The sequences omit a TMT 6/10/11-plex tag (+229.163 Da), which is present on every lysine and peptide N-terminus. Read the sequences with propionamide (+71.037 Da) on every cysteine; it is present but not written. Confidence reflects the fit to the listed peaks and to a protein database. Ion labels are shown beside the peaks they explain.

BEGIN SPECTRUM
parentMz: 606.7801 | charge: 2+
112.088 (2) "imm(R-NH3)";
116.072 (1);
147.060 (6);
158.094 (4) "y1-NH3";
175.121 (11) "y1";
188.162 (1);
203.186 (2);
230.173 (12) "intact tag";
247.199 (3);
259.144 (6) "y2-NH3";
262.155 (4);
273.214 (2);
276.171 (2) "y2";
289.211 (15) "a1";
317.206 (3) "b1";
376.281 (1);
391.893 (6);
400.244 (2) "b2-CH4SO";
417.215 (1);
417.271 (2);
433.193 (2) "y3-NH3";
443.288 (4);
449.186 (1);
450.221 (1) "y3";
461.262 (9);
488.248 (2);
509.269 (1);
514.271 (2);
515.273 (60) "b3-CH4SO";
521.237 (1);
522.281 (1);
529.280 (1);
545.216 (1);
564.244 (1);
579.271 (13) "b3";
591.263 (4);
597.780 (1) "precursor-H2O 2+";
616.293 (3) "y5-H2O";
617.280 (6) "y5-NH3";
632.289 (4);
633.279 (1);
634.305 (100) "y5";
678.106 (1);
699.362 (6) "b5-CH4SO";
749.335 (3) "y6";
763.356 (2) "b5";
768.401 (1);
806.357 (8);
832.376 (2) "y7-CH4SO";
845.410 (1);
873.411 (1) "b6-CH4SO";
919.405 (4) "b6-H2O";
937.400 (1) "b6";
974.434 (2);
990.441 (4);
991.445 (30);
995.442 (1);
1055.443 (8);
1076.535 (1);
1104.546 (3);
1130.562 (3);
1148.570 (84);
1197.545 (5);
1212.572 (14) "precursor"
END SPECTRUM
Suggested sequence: SM[+15.9949]DPSCTR [secure]
Mods: oxidation on M2 | Formula: C44[13C]4H82N13[15N]O18S2 | Intensity explained: 56% | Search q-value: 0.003 | Protein match: Myeloid-associated differentiation marker (Myadm, O35682) | Neutral mass: 1211.546 Da

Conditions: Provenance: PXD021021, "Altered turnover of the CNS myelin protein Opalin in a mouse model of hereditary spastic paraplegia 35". The sample material stems from Mus musculus. Sample details: material: brain myelin; mixed conditions: wild type and FA2H knockout at 6, 13 and 17 months. Digestion protease: trypsin. MS instrument: LTQ Orbitrap Velos. Fragment m/z values are singly charged equivalents where a charge could be assigned, and as recorded otherwise.